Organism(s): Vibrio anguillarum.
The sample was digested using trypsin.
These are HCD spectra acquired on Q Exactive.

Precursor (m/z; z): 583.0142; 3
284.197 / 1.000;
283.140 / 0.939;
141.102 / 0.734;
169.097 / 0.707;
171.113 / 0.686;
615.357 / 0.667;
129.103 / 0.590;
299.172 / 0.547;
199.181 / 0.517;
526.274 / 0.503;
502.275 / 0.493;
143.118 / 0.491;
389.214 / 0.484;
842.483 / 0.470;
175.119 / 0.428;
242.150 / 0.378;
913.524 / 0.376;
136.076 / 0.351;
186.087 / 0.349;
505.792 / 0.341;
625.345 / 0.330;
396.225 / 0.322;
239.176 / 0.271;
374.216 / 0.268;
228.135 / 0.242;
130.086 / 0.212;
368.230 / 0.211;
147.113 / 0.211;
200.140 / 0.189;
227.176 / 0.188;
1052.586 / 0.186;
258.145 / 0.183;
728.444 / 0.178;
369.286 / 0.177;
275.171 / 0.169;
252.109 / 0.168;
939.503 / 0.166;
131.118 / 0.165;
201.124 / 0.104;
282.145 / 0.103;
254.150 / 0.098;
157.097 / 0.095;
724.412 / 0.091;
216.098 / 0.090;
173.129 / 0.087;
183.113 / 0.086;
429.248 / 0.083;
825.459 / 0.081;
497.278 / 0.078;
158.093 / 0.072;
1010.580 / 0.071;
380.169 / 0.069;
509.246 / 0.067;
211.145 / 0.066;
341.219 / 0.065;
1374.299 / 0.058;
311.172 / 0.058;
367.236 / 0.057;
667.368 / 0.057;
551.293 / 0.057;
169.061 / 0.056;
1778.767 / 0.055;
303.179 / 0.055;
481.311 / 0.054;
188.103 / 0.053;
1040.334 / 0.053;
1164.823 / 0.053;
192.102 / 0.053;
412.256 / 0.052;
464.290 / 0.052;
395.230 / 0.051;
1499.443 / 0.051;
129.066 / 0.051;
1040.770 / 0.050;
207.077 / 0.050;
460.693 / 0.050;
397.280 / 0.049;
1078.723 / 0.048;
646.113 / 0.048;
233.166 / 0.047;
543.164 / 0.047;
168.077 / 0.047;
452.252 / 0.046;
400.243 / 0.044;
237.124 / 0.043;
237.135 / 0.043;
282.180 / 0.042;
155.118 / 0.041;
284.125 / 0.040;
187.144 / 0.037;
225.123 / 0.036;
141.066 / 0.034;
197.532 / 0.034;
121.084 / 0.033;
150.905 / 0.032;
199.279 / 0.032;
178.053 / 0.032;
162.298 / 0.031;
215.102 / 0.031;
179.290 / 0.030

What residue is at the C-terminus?
Lysine (K).

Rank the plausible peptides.
LGLIQGLLNTVVHNQK 99%

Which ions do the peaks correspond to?
129.10 (y1-H2O) | 130.09 (y1-NH3) | 143.12 (a2) | 147.11 (y1) | 171.11 (b2) | 258.15 (y2-NH3) | 275.17 (y2) | 284.20 (b3) | 299.17 (int. IQG) | 341.22 (int. LLN) | 369.29 (a4) | 380.17 (int. HNQ) | 389.21 (y3) | 397.28 (b4) | 412.26 (int. GLIQ) | 509.25 (y4-NH3) | 526.27 (y4) | 625.35 (y5) | 667.37 (y12-NH3++) | 724.41 (y6) | 825.46 (y7) | 939.50 (y8) | 1052.59 (y9)